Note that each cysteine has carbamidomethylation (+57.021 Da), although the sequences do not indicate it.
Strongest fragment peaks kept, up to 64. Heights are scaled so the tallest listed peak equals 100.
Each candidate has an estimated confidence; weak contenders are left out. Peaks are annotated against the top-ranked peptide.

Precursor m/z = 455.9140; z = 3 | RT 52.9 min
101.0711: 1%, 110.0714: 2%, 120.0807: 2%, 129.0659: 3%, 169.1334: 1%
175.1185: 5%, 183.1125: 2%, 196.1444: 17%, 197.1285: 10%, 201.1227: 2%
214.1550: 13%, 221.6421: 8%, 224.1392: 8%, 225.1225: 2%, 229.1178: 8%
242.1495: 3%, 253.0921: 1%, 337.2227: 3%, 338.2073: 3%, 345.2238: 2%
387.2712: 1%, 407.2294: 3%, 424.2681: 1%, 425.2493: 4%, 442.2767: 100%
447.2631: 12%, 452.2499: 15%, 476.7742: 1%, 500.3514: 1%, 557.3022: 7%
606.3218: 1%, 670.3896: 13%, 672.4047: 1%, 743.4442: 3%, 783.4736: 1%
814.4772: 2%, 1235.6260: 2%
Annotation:
imm(H)	110.0714
y(1)	175.1185
y(3)	387.2712
y(4)	500.3514
y(6)	672.4047
y(7)	743.4442
y(8)	814.4772
y(11)-NH3	1235.6260
Top candidate: IWDHAAGDLIVR 90%
Mods: none | Calculated monoisotopic mass: 1364.7201 Da | Mass error: +0.1 ppm | Matched intensity: 6% | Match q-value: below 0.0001 | Protein match: 3'(2'),5'-bisphosphate nucleotidase (SMACR_00652, A0A8S8ZY43) | Location: 371-382 | Organism: Sordaria macrospora | Observed mass: 1364.720 Da | Order not fixed by the main ion series: I1-H4, G7-D8, I10-V11

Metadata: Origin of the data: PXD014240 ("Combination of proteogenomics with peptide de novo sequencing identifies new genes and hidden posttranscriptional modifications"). Sample origin: Sordaria macrospora. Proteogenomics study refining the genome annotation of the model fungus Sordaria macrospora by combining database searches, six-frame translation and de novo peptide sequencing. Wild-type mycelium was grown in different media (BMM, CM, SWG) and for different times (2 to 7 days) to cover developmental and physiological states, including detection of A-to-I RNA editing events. Conditions of this sample: strain: R19027 (wild type); genotype: wild type; genome: PRJNA391581; material: mycelium; time: 7 days; medium: BMM liquid medium; method: trypsin digestion, pH 8. Enzyme: trypsin.